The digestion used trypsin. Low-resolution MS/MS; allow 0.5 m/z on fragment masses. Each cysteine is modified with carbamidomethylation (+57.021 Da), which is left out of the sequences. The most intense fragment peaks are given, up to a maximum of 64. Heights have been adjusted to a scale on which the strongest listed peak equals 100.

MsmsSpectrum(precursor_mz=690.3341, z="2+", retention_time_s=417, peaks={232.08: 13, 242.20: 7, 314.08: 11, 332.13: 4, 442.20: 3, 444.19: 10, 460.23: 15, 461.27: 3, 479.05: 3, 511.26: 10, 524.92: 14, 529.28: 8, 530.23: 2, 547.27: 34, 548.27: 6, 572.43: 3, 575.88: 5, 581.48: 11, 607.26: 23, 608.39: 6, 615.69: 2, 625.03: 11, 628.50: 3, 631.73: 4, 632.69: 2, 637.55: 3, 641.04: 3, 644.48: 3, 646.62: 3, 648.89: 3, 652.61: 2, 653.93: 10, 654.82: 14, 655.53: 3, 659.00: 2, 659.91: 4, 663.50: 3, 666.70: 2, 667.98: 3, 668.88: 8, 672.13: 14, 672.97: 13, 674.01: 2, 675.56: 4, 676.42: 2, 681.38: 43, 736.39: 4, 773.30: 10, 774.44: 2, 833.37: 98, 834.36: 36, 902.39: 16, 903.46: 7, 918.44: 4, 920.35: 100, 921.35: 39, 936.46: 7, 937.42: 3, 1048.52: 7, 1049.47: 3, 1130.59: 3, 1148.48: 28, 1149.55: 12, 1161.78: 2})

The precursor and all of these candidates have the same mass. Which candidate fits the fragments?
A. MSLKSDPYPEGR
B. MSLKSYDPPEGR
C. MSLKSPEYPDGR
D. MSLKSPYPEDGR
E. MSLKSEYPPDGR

C, peptide MSLKSPEYPDGR.

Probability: 0.99
Fragment ions:
  232.08 y2
  314.08 b3-H2O
  332.13 b3
  442.20 b4-H2O
  444.19 y4
  460.23 b4
  461.27 b4 isotope
  524.92 y9++
  529.28 b5-H2O
  547.27 b5
  548.27 b5 isotope
  581.48 y10++
  607.26 y5
  608.39 y5 isotope
  625.03 y11++
  681.38 p-H2O++
  736.39 y6
  773.30 b7
  774.44 b7 isotope
  833.37 y7
  834.36 y7 isotope
  902.39 y8-H2O
  903.46 y8-H2O isotope
  918.44 b8-H2O
  920.35 y8
  921.35 y8 isotope
  936.46 b8
  937.42 b8 isotope
  1048.52 y9
  1049.47 y9 isotope
  1130.59 b10-H2O
  1148.48 b10
  1149.55 b10 isotope